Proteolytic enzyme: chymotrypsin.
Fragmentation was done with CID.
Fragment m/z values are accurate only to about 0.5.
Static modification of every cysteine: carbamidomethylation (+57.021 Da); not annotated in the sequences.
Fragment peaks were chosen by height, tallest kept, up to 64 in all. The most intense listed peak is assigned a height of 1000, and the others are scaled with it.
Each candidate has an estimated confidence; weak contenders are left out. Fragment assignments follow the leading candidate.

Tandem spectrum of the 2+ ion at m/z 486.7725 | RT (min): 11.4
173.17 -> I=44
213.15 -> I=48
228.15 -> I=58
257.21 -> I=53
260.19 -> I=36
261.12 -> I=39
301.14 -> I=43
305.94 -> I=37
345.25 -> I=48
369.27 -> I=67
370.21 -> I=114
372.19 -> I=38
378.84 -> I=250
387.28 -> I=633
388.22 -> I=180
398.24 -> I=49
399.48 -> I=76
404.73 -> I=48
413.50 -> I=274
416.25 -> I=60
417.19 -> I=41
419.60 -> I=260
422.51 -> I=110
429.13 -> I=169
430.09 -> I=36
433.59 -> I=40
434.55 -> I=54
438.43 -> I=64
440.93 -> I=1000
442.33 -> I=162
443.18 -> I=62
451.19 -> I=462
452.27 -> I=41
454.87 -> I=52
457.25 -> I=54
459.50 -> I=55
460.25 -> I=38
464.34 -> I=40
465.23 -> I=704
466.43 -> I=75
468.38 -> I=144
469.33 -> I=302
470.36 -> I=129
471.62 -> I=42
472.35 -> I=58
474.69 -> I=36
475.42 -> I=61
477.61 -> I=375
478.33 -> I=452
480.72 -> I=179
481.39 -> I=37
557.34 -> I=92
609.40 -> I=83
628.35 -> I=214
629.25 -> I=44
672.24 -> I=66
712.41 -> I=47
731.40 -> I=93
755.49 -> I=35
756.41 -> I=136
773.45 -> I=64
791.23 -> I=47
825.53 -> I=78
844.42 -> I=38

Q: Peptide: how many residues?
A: It has 9 residues.

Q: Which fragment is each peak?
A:
477.61	prec-H2O++
413.50	b(8)++
378.84	y(7)++
628.35	y(6)
429.13	y(4)
756.41	y(7)
557.34	y(5)
825.53	b(8)
416.25	b(4)
398.24	b(4)-H2O
345.25	b(3)
712.41	b(7)
629.25	y(6) isotope
261.12	y(2)
430.09	y(4) isotope

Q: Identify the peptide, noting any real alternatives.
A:
#1 SEKAKPALE 0.99

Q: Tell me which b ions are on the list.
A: b3, b4, b7 and b8.